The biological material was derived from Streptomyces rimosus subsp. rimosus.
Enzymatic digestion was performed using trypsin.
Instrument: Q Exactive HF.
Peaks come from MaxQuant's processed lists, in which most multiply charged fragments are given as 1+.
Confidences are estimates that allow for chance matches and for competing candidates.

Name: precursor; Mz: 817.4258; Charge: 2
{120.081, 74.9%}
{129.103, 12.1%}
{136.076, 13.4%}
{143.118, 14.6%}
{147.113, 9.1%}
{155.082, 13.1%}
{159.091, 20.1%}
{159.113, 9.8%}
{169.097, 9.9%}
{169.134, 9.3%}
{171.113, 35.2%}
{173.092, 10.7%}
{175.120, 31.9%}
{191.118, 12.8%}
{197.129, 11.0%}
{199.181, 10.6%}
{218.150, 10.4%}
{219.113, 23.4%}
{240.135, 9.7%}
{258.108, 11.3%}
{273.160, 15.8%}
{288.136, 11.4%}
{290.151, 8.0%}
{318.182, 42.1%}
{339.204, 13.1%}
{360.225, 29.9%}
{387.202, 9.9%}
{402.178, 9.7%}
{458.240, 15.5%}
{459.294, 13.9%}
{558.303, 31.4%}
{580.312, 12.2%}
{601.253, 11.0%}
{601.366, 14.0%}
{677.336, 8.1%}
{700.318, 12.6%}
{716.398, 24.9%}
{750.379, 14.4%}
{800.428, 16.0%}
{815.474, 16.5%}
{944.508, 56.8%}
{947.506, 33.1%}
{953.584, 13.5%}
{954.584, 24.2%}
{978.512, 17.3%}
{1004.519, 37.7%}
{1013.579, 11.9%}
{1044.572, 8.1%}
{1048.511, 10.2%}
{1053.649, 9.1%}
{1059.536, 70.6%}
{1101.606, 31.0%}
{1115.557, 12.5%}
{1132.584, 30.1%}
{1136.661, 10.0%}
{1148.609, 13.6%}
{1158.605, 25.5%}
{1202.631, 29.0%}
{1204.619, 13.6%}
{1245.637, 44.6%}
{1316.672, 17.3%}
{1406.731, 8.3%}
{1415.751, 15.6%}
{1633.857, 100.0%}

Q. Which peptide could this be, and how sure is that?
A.
  VAFASVDEVDAAVAAAK	firm, 99%

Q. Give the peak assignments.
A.
prec+ 1633.857
F immonium 120.081
y11+ 1059.536
y10+ 944.508
y13+ 1245.637
b3+ 318.182
b2+ 171.113
y4+ 360.225
y12+ 1158.605
y8+ 716.398
y14+ 1316.672
b5-H2O+ 458.240
a2+ 143.118
y7+ 601.366
y5+ 459.294
y1-H2O+ 129.103
int(DAA) 258.108
y2+ 218.150
y1+ 147.113
int(AFA) 290.151

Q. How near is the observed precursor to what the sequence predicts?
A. Using the theoretical m/z of 817.4252, one obtains an error of +0.7 ppm.

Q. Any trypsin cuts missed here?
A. There are none.

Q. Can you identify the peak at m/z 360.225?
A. The peak at m/z 360.225 belongs to y4+, i.e. the last 4 residues (AAAK), charge 1+.